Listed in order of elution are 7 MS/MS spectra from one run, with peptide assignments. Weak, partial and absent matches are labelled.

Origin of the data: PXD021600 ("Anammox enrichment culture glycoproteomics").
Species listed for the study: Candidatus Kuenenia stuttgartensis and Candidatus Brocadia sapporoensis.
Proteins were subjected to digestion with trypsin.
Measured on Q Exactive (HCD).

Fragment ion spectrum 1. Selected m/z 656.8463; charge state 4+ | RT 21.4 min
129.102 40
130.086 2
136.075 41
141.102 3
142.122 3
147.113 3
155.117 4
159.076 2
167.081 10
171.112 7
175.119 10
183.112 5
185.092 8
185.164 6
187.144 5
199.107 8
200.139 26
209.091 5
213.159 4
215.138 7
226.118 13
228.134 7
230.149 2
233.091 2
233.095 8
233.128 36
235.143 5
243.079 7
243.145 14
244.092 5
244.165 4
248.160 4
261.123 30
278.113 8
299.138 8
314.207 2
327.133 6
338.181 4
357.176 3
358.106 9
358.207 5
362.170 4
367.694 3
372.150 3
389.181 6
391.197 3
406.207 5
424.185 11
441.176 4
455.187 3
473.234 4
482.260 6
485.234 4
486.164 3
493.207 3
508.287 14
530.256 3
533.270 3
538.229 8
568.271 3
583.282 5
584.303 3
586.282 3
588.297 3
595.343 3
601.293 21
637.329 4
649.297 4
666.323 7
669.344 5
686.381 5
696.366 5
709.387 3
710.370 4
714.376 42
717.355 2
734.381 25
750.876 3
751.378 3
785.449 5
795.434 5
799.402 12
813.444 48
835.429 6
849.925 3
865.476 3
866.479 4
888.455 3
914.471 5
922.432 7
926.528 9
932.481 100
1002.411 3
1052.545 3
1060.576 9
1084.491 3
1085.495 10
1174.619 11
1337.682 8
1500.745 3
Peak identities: y8+ at 932.481, b9+ at 813.444, b8+ at 714.376, Imm-Y at 136.075, int PY-CO at 233.128, int PY at 261.123, y6+ at 734.381, b7+ at 601.293, int NK at 243.145, y4+ at 508.287, y13++ at 799.402, int PYY at 424.185, y10+ at 1174.619, y1+ at 175.119, b10+ at 926.528, y9+ at 1060.576, int YY-CO at 299.138, int PYYN at 538.229, y11+ at 1337.682, int TP at 199.107, int YN at 278.113, int IT at 215.138, int PYYNK at 666.323, int GL at 171.112, int LV-CO at 185.164, int YY at 327.133, y7+ at 835.429, a9+ at 785.449, b8-H2O+ at 696.366, int YNK at 406.207, y8-H2O+ at 914.471, b9-H2O+ at 795.434, int IT-CO at 187.144, int GAD at 244.092, y11++ at 669.344, b4+ at 358.207, b7-H2O+ at 583.282, a8+ at 686.381, int LV at 213.159, int TPY at 362.170, b5+ at 473.234, int YYN at 441.176, y5+ at 637.329, y2+ at 338.181, y12++ 13C at 751.378, y14++ at 849.925, y12+ at 1500.745, y13+++ at 533.270, y12++ at 750.876, y6++ at 367.694, int DGAL at 357.176, b6+ at 530.256, b2+ at 230.149, int VIT at 314.207, y6-NH3+ at 717.355, int TG at 159.076
Sequence: KTGADGALVITPYYNKPTPEGLYR [99%]
Error: -3.2 ppm; Cleavages seen: 20 of 23; Source protein: 4-hydroxy-tetrahydrodipicolinate synthase (dapA, Q1PYF4); Protein's organism: Kuenenia stuttgartiensis; Precursor neutral mass: 2623.356 Da; Order not fixed by the main ion series: K1-T2, G3-A4, G21-L22
Likely interfering peptide: EMDAGVNLSFTK/2 at m/z 656.31, with y1+ at 147.113, y2+ at 248.160, y4+ at 482.260, y5+ at 595.343, y6+ at 709.387, y8+ at 865.476

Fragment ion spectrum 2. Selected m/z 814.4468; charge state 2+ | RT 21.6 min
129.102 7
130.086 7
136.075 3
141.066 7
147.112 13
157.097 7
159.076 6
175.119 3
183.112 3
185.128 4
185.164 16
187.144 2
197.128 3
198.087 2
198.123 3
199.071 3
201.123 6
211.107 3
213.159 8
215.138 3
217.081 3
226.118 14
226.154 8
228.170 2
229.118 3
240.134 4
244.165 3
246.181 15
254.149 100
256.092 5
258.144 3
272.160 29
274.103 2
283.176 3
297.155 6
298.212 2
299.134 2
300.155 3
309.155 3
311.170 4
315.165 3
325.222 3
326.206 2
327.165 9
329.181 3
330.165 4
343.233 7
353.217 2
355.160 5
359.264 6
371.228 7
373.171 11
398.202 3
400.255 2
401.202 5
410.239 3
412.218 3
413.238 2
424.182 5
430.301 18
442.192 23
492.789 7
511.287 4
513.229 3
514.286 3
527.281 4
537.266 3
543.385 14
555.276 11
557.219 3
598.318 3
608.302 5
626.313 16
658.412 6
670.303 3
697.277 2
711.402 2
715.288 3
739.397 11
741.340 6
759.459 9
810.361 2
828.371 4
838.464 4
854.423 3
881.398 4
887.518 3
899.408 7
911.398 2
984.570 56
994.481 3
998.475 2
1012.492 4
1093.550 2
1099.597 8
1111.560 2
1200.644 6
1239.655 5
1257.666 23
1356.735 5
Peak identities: b3-H2O+ at 254.149, y9+ at 984.570, b3+ at 272.160, y12+ at 1257.666, int TDPQ at 442.192, y4+ at 430.301, int IV-CO at 185.164, b7-H2O+ at 626.313, y2+ at 246.181, y5+ at 543.385, int PQ at 226.118, y1+ at 147.112, int PQTDI at 555.276, int VGTD at 373.171, y7+ at 759.459, int PQT at 327.165, y10+ at 1099.597, int IV at 213.159, y1-NH3+ at 130.086, y1-H2O+ at 129.102, y9++ at 492.789, a4+ at 343.233, int VG at 157.097, b2-H2O+ at 141.066, b4+ at 371.228, b2+ at 159.076, int DI-CO at 201.123, y3+ at 359.264, y11+ at 1200.644, y6+ at 658.412, int GTD-H2O at 256.092, y13+ at 1356.735, y12-H2O+ at 1239.655, int TDIA at 401.202, int TDI at 330.165, b6-H2O+ at 511.287, int VGT-H2O at 240.134, int IA at 185.128, int PQT-H2O at 309.155, int TI at 215.138, b5-H2O+ at 410.239, int VGT at 258.144, a3+ at 244.165, int TD-H2O at 199.071, int TI-H2O at 197.128, int TD at 217.081, int DIA at 300.155, int DI at 229.118, y8+ at 887.518, int PQ-CO at 198.123, b4-H2O+ at 353.217, int TI-CO at 187.144, int DIAI at 413.238, int IAI at 298.212, int GTD at 274.103, y2-H2O+ at 228.170
Sequence: GTIVGTDPQTDIAIVK [99%]
Error: -2.3 ppm; Cleavages seen: 14 of 15; Source protein: Probable periplasmic serine endoprotease DegP-like (degP, Q1Q2D9); Protein's organism: Kuenenia stuttgartiensis; Precursor neutral mass: 1626.879 Da; Order not fixed by the main ion series: G1-T2

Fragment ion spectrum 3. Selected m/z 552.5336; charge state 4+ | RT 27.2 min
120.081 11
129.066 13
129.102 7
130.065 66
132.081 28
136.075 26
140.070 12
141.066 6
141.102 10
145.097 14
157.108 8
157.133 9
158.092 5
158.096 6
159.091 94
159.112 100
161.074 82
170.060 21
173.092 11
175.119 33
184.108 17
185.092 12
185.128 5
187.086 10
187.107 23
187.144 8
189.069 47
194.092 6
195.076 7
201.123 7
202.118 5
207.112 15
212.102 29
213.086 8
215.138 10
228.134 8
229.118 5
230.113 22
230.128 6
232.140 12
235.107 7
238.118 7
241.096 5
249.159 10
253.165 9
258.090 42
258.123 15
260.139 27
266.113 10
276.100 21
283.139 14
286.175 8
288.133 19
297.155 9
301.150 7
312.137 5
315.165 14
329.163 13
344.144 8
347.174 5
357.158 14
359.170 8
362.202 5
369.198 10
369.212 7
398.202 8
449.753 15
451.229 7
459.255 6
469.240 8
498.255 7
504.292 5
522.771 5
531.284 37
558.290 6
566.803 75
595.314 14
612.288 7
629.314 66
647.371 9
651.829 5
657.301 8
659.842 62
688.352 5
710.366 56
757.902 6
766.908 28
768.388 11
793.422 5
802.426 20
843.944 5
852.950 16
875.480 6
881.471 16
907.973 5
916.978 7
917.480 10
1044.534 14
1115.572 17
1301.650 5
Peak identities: int SV-CO at 159.112, Imm-W at 159.091, a2+ at 161.074, y9++ at 566.803, y5+ at 629.314, y10++ at 659.842, y11++ at 710.366, b2+ at 189.069, b3-H2O+ at 258.090, y8++ at 531.284, y1+ at 175.119, int QT-H2O at 212.102, y12++ at 766.908, int TW-CO at 260.139, Imm-Y at 136.075, int SV at 187.107, int QT at 230.113, b3+ at 276.100, y13++ at 802.426, int TW at 288.133, y9-NH3+ at 1115.572, y7-NH3+ at 881.471, y14++ at 852.950, y4-NH3++ at 258.123, int AY-CO at 207.112, y7++ at 449.753, int QTA-H2O at 283.139, y8-NH3+ at 1044.534, b4-H2O+ at 357.158, int TA-CO at 145.097, int SVQ at 315.165, y2+ at 232.140, int TA at 173.092, y6-NH3+ at 768.388, y3+ at 369.198, y15++ 13C at 917.480, int LT at 215.138, int AL-CO at 157.133, int SVQ-H2O at 297.155, int LT-CO at 187.144, int VQ at 228.134, y1-H2O+ at 157.108, int TWA at 359.170, int TAL at 286.175, b7-H2O+ at 657.301, y15++ at 916.978, int QTA at 301.150, int AY at 235.107, y5-NH3+ at 612.288, y12-H2O++ at 757.902, y9-NH3++ at 558.290, y1-NH3+ at 158.092, y14-H2O++ at 843.944, y15-H2O++ at 907.973, int AYLR at 504.292, y13-H2O++ at 793.422, y8-NH3++ at 522.771, int QT-CO at 202.118, int AL at 185.128, y10-NH3+ at 1301.650
Sequence: GMSVQTALTWAYLRPYHGR [99%]
Error: -2.4 ppm; Cleavages seen: 15 of 18; Precursor neutral mass: 2206.105 Da; Order not fixed by the main ion series: G1-M2, L13-R14, P15-Y16

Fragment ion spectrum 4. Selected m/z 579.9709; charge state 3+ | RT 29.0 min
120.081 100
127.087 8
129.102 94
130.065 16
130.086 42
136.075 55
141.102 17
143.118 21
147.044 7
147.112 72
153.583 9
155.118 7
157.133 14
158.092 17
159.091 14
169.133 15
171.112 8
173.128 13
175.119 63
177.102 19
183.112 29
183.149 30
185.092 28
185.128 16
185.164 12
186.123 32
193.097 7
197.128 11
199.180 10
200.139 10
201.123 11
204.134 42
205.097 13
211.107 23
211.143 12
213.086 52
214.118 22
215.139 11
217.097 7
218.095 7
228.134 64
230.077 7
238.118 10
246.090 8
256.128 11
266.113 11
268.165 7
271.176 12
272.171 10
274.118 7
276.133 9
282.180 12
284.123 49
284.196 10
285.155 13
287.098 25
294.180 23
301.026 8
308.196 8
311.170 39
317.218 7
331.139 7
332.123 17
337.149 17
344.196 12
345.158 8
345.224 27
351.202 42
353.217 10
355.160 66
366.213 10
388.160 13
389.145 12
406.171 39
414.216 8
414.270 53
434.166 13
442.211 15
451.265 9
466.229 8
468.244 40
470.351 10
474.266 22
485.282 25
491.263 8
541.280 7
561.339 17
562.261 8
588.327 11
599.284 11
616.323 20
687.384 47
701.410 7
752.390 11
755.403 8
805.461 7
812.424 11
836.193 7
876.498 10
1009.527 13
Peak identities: Imm-F at 120.081, y1-H2O+ at 129.102, y1+ at 147.112, Imm-Y at 136.075, y6+ at 687.384, y1-NH3+ at 130.086, y6++ at 344.196, y4+ at 491.263
Sequence: SGGYQGIGFAIPVNMVK [60%]
Precursor neutral mass: 1736.891 Da

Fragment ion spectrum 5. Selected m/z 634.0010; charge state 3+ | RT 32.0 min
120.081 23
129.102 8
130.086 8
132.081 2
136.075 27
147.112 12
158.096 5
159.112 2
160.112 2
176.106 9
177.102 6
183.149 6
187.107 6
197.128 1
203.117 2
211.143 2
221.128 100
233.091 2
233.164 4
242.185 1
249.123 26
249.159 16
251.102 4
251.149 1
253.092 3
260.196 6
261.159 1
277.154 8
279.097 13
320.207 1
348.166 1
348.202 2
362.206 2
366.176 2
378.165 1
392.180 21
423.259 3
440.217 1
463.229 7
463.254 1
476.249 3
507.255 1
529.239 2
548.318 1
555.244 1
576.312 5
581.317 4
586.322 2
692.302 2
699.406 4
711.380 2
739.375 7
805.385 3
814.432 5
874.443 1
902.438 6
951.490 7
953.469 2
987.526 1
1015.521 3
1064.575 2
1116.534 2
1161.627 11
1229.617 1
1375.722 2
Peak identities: a2+ at 221.128, Imm-Y at 136.075, b2+ at 249.123, Imm-F at 120.081, int LYD at 392.180, int LY-CO at 249.159, int YD at 279.097, y1+ at 147.112, y9+ at 1161.627, y1-NH3+ at 130.086, int LY at 277.154, y1-H2O+ at 129.102, int PLHD at 463.229, y7+ at 951.490, int PLHDLY at 739.375, y2+ at 260.196, int PL-CO at 183.149, y6+ at 814.432, int PLHDL at 576.312, int FL-CO at 233.164, y5+ at 699.406, y9++ at 581.317, int YD-CO at 251.102, int HD at 253.092, y7++ at 476.249, y3+ at 423.259, int PLH at 348.202, int PL at 211.143, int HDLY at 529.239, y8+ at 1064.575, int LHD at 366.176, y4+ at 586.322, b3+ at 362.206, y11+ at 1375.722, int YDV at 378.165, int FL at 261.159, b4-H2O+ at 507.255, y2-H2O+ at 242.185, int LYY at 440.217, int DLYY at 555.244, int LH at 251.149, int VP at 197.128
Sequence: TFLYDVPLHDLYYLK [99%]
Error: -0.4 ppm; Cleavages seen: 12 of 14; Source protein: Exported protein (KsCSTR_21230, Q1Q303); Protein's organism: Kuenenia stuttgartiensis; Precursor neutral mass: 1898.981 Da; Order not fixed by the main ion series: T1-F2, D5-V6

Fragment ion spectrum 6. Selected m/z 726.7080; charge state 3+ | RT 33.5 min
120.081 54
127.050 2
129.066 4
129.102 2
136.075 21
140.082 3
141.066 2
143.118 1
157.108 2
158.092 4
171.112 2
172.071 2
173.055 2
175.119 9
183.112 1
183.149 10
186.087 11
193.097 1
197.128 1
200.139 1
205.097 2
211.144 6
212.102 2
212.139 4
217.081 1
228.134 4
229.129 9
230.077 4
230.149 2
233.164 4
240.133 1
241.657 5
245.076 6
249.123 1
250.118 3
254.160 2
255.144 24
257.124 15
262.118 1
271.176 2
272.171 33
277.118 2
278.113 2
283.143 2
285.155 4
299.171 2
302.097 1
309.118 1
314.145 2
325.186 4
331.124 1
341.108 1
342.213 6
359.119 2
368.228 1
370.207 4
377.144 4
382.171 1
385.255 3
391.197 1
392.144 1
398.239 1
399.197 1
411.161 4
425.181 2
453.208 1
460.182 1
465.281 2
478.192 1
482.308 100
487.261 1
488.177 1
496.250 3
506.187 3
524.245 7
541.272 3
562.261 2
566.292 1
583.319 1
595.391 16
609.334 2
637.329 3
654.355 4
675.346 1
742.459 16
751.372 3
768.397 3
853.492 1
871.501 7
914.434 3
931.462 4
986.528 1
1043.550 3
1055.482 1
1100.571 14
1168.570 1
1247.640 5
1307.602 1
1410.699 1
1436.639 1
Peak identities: y4+ at 482.308, Imm-F at 120.081, y2+ at 272.171, y2-NH3+ at 255.144, Imm-Y at 136.075, y6+ at 742.459, y5+ at 595.391, b4+ at 257.124, y10+ at 1100.571, b3+ at 186.087, int IP-CO at 183.149, y1+ at 175.119, a4+ at 229.129, b7-NH3+ at 524.245, y7+ at 871.501, int IP at 211.144, int DE at 245.076, a5+ at 342.213, y11+ at 1247.640, y4++ at 241.657, b5+ at 370.207, b10+ at 931.462, int IGN at 285.155, b8+ at 654.355, int FGGD at 377.144, int NI at 228.134, b2+ at 129.066, int GGD at 230.077, a3+ at 158.092, y3+ at 385.255, int NY-CO at 250.118, y9+ at 1043.550, b8-NH3+ at 637.329, b9+ at 768.397, b10-NH3+ at 914.434, b9-NH3+ at 751.372, b7+ at 541.272, int NY at 278.113, int NYF at 425.181, int GN at 172.071, int EF at 277.118, int GGAI at 299.171, int GGDE at 359.119, y4-NH3+ at 465.281, int GD at 173.055, int FG at 205.097, y2-H2O+ at 254.160, y1-H2O+ at 157.108, int IG at 171.112, y7-H2O+ at 853.492, y8+ at 986.528, int GNIN at 399.197, int FGG at 262.118, int IG-CO at 143.118, b15+ at 1436.639, int GDE at 302.097, int IGNI at 398.239, int EF-CO at 249.123, int NI-CO at 200.139, y12+ at 1410.699, int DEF at 392.144, int DE-CO at 217.081, b14+ at 1307.602, int INY at 391.197, y3-NH3+ at 368.228
Sequence: AGGAIGNINYFGGDEFIPIPR [90%]
Error: +5.3 ppm; Cleavages seen: 18 of 20; Source protein: NADP-dependent isopropanol dehydrogenase (adh, Q1Q2Z1); Protein's organism: Kuenenia stuttgartiensis; Precursor neutral mass: 2177.102 Da; Order not fixed by the main ion series: A1-G2, G6-N7

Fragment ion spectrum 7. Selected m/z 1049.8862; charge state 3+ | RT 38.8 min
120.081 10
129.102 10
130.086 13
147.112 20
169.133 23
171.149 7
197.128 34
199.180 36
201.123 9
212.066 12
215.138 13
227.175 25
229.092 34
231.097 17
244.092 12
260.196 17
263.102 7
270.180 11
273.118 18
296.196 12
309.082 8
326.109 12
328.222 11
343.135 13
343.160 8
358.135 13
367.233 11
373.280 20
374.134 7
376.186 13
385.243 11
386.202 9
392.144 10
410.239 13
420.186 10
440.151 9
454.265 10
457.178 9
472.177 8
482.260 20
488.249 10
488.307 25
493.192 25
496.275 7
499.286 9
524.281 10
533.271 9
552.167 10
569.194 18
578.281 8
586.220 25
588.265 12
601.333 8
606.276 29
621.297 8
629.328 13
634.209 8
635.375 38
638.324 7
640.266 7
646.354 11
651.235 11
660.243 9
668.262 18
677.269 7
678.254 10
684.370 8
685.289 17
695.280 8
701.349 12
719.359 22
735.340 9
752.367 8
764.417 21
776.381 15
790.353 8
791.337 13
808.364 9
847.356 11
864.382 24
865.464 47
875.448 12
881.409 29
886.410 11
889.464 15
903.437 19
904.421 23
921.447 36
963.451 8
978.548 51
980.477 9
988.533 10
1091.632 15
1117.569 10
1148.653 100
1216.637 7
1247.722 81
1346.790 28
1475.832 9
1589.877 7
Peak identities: y10+ at 1148.653, y11+ at 1247.722, y8+ at 978.548, y7+ at 865.464, y5+ at 635.375, b9+ at 921.447, a2+ at 199.180, int PV at 197.128, int NN at 229.092, y12+ at 1346.790, y4+ at 488.307, int TEFD at 493.192, b2+ at 227.175, b9-NH3+ at 904.421, int PV-CO at 169.133, y6+ at 764.417, y1+ at 147.112, y3+ at 373.280, b5-NH3+ at 482.260, b9-H2O+ at 903.437, int TGN at 273.118, y2+ at 260.196, int TE at 231.097, y9+ at 1091.632, y1-NH3+ at 130.086, b6-NH3+ at 629.328, int NNN at 343.135, int NNE at 358.135, int FDL at 376.186, int PVVN at 410.239, int LT at 215.138, int PVV at 296.196, int NE at 244.092, b4-H2O+ at 367.233, int VGI at 270.180, b4+ at 385.243, b6+ at 646.354, b3+ at 328.222, int TGNF at 420.186, int EFD at 392.144, int PVVNN at 524.281, b11+ at 1117.569, Imm-F at 120.081, y1-H2O+ at 129.102, int LTGN at 386.202, int NNNN at 457.178, b5+ at 499.286, y13+ at 1475.832, int NNNE at 472.177, int NEV at 343.160, int FD at 263.102, b12+ at 1216.637, int PVVNNN at 638.324, int EFD-H2O at 374.134, y14+ at 1589.877
Sequence: LLTGNFSGMPVVNNNNEVVGIITEFDLIK [99%]
Error: +1.5 ppm; Cleavages seen: 22 of 28; Source protein: Putative inosine-5'-monophosphate dehydrogenase related protein II (PAB2191, Q1Q1N9); Protein's organism: Kuenenia stuttgartiensis; Precursor neutral mass: 3146.637 Da; Order not fixed by the main ion series: S7-M9, P10-V11